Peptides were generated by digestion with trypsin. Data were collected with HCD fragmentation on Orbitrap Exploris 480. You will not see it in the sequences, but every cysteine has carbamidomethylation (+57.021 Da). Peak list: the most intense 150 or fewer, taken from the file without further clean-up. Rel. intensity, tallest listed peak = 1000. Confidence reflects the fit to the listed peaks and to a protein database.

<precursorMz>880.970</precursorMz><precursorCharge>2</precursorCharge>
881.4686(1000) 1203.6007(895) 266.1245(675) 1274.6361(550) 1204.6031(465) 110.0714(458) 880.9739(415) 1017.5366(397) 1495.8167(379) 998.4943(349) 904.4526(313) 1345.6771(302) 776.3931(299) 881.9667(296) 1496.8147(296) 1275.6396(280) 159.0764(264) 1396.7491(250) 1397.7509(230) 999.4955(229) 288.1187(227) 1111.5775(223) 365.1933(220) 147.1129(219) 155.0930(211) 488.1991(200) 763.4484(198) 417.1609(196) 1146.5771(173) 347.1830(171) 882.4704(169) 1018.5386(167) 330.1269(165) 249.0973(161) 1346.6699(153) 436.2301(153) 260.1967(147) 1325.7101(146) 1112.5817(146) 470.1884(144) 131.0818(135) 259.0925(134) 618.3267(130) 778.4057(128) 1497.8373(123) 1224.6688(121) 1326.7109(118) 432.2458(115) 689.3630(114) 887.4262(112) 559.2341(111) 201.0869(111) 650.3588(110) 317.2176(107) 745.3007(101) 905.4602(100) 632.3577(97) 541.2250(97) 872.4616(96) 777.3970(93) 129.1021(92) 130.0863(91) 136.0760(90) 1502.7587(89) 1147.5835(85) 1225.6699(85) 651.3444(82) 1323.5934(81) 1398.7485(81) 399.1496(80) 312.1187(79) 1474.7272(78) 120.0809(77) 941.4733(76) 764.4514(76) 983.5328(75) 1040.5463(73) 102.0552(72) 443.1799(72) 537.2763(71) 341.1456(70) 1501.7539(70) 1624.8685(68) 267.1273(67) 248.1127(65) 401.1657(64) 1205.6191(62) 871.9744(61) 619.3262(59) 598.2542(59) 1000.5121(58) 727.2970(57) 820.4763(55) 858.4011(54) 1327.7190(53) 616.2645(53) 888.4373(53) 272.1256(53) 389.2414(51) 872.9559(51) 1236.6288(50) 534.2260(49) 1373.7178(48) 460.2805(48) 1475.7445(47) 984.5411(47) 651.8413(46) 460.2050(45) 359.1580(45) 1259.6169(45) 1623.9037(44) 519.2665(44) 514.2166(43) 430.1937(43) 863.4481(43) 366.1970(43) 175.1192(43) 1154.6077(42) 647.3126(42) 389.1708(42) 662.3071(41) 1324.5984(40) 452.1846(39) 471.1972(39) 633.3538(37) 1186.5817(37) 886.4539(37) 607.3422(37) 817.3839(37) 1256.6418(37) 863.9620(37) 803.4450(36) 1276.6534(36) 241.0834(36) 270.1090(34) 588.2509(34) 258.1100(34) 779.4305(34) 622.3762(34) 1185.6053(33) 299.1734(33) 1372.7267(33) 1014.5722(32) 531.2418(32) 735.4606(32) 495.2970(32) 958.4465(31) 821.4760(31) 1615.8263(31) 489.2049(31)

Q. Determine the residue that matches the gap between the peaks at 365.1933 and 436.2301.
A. Gap: 71.0368 | Match: alanine (A) | Residue mass: 71.0371

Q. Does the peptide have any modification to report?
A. No modification to report.

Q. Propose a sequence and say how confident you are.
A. HQVATLLGYGNFAELK
Conf.: 99%
Other candidates: none

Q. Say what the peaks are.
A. Imm-E at 102.0552, Imm-H at 110.0714, Imm-F at 120.0809, y1-18 at 129.1021, y1-17 at 130.0863, Imm-Y at 136.0760, y1 at 147.1129, AE internal at 201.0869, b2-18 at 248.1127, b2-17 at 249.0973, y2 at 260.1967, b2 at 266.1245, b2 isotope at 267.1273, QVA internal at 299.1734, b3-18 at 347.1830, b3 at 365.1933, b3 isotope at 366.1970, y3 at 389.2414, b4 at 436.2301, y4 at 460.2805, b5-18 at 519.2665, b5 at 537.2763, y5 at 607.3422, b6-18 at 632.3577, b6 at 650.3588, b12(2+) at 651.3444, b12(2+) isotope at 651.8413, b7 at 763.4484, b7 isotope at 764.4514, y7 at 778.4057, b8-17 at 803.4450, b8 at 820.4763, b8 isotope at 821.4760, p-18(2+) at 871.9744, p-17(2+) at 872.4616, p-17(2+) isotope at 872.9559, p(2+) at 880.9739, y8 at 941.4733, b9 at 983.5328, b9 isotope at 984.5411, y9 at 998.4943, y9 isotope at 999.4955, b10 at 1040.5463, y10 at 1111.5775, y10 isotope at 1112.5817, b11 at 1154.6077, y11 at 1224.6688, y11 isotope at 1225.6699, y12 at 1325.7101, y12 isotope at 1326.7109, y12 2nd isotope at 1327.7190, b13 at 1372.7267, y13 at 1396.7491, y13 isotope at 1397.7509, y13 2nd isotope at 1398.7485, y14 at 1495.8167, y14 isotope at 1496.8147, b14 at 1501.7539, b14 isotope at 1502.7587, y15 at 1623.9037
Likely interfering peptide: SAEEAAGEIQSAWDGIK, 2+, precursor 881.42. Ions: b2 at 159.0764, b3 at 288.1187, y3 at 317.2176, b4 at 417.1609, y4 at 432.2458, b5 at 488.1991, b6 at 559.2341, y5 at 618.3267, y6 at 689.3630, b8 at 745.3007, y7 at 776.3931, y8 at 904.4526, y9 at 1017.5366, y10 at 1146.5771, y11 at 1203.6007, y12 at 1274.6361, y13 at 1345.6771, y14 at 1474.7272